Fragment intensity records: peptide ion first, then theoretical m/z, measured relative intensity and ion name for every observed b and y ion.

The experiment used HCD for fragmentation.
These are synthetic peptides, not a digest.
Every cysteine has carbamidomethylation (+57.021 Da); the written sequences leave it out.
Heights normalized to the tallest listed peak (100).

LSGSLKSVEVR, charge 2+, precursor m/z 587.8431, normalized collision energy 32
175.1190 33 y1
201.1234 19 b2
258.1448 14 b3
274.1874 68 y2
345.1768 19 b4
359.2163 8 y6++
459.2744 13 y8++
487.7851 55 y9++
502.2984 14 y4
531.3011 100 y10++
589.3304 93 y5
717.4254 73 y6
830.5094 25 y7
901.4989 15 b9
917.5414 10 y8
974.5629 31 y9
1061.5950 20 y10

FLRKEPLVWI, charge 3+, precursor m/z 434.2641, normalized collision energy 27
132.1019 100 y1
261.1598 4 b2
318.1812 18 y2
337.7029 9 b5++
386.2292 14 b6++
417.2496 4 y3
417.2609 4 b3
442.7657 49 y7++
442.7713 49 b7++
492.3055 99 b8++
520.8162 4 y8++
545.3558 5 b4
585.3452 31 b9++
674.3984 28 b5
771.4512 6 b6
884.5240 23 y7
884.5353 23 b7
983.6036 31 b8

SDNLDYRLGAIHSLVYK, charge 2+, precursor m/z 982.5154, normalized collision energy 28
147.1128 7 y1
310.1761 36 y2
409.2445 28 y3
609.3607 13 y5
678.3387 24 b12++
710.4090 68 y12++
721.8548 53 b13++
746.4196 9 y6
778.3968 37 b14++
827.9310 100 b15++
864.3846 9 b7
881.4860 40 y15++
909.4626 30 b16++
1218.6113 26 b11

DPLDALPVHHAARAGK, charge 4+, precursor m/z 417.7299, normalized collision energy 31
147.1128 4 y1
204.1343 1 y2
213.0870 18 b2
237.4734 1 y7+++
275.1714 2 y3
283.1597 6 y8+++
287.1770 2 y6++
316.1825 2 y9+++
326.1711 13 b3
348.5334 23 y10+++
355.7065 29 y7++
386.2281 3 y11+++
424.2359 63 y8++
441.1980 11 b4
473.7701 10 y9++
502.3096 9 y5
512.2351 14 b5
518.2950 1 y15+++
522.2965 100 y10++
573.3467 37 y6
578.8385 15 y11++
614.3571 9 y12++
625.3192 4 b6
671.8705 13 y13++
710.4056 46 y7
847.4645 13 y8
946.5330 3 y9
1043.5857 5 y10

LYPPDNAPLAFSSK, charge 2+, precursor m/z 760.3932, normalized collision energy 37
147.1128 25 y1
234.1448 38 y2
277.1547 14 b2
321.1768 41 y3
374.2074 1 b3
375.2133 2 y7++
468.2453 27 y4
471.2602 1 b4
539.2824 21 y5
573.7931 28 y11++
622.3195 100 y12++
652.3665 5 y6
749.4192 66 y7
771.3672 1 b7
820.4564 12 y8
868.4199 1 b8
934.4993 14 y9
1049.5262 14 y10
1146.5790 24 y11
1243.6317 8 y12